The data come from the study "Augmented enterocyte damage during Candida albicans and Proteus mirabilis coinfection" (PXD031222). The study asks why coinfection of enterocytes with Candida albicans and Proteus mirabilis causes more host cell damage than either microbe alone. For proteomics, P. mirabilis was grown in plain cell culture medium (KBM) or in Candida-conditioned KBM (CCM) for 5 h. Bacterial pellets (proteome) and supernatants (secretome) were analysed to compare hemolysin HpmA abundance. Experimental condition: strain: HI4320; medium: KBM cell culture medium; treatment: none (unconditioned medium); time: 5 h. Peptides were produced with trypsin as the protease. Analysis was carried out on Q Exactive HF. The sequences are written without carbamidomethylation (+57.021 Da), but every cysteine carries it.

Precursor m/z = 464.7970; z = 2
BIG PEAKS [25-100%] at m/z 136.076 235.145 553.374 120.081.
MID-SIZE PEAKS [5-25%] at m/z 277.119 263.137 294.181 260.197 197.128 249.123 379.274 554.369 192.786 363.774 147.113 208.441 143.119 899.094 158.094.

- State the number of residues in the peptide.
  Residues: 8.

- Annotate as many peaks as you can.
  136.076 immonium Y, 147.113 y1, 197.128 internal PV, 235.145 a2, 260.197 y2, 263.137 b2, 294.181 internal PPV, 553.374 y5

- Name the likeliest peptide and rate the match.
  YVLPPVIK
Certainty: firm
Alternative assignments: none

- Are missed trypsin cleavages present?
  No missed sites.

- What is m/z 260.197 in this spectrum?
  m/z 260.197 = y2; the last 2 residues (IK), charge 1+.